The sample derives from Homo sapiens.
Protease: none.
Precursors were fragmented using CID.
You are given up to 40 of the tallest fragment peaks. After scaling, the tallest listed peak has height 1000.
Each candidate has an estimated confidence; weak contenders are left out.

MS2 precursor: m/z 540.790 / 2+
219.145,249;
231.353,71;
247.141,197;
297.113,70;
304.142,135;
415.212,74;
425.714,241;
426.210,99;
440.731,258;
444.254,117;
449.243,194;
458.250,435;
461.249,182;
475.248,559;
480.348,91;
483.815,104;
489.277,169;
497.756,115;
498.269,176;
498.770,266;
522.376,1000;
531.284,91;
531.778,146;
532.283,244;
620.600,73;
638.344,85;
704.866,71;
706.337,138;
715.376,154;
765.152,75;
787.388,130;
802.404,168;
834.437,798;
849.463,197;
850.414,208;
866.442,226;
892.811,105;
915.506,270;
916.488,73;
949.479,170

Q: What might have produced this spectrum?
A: FVKNPESLF (0.99)

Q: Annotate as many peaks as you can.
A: 706.337 = y6, 834.437 = y7, 247.141 = b2, 489.277 = b4, 715.376 = b6, 802.404 = b7, 915.506 = b8, 458.250 = b8^2+, 916.488 = y8-17, 449.243 = b8-18^2+, 219.145 = a2, 531.778 = precursor-18^2+, 532.283 = precursor-17^2+

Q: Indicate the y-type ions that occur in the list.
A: y6 and y7.

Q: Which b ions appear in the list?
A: b2, b4, b6, b7 and b8.

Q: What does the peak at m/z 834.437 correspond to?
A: The ion observed at m/z 834.437 is y7. It represents the last 7 residues (KNPESLF), charge 1+.

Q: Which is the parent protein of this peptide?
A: Unconventional myosin-If (MYO1F, O00160), residues 675 to 683.